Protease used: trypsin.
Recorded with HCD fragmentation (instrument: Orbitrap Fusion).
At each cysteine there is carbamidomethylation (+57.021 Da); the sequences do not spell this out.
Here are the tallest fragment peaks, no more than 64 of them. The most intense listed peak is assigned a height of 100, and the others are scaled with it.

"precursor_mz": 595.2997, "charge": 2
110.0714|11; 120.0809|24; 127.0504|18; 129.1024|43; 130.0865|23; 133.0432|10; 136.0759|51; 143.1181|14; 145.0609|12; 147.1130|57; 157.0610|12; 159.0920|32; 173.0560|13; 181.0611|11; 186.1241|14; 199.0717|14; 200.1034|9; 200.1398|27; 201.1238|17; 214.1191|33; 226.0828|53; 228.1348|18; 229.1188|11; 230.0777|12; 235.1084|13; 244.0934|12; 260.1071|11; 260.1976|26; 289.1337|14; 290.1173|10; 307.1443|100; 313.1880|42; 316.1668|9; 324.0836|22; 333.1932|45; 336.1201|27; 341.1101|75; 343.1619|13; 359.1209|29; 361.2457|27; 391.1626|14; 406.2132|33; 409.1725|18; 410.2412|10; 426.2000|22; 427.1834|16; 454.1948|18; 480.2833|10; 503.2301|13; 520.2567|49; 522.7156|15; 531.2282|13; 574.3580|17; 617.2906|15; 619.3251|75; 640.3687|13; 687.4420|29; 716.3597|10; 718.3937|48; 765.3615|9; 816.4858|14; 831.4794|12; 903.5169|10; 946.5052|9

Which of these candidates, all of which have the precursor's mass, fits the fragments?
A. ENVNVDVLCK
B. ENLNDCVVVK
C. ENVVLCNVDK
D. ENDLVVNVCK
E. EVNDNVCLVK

Option: D; peptide: ENDLVVNVCK. Counting the matched b and y ions gives 5 for A, 3 for B, 4 for C, 10 for D and 3 for E.

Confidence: firm
Peak annotations:
mz,ion
307.1443,y2
619.3251,y5
341.1101,b3-H2O
147.1130,y1
226.0828,b2-H2O
520.2567,y4
718.3937,y6
129.1024,y1-H2O
313.1880,int(VVN)
214.1191,int(VN)
406.2132,y3
359.1209,b3
130.0865,y1-NH3
454.1948,b4-H2O
201.1238,int(DL-CO)
289.1337,y2-H2O
186.1241,int(VN-CO)
503.2301,y4-NH3
343.1619,int(NDL)
244.0934,b2
230.0777,int(ND)
831.4794,y7
229.1188,int(DL)
260.1071,int(VC)
133.0432,imm. C(cam)
290.1173,y2-NH3
946.5052,y8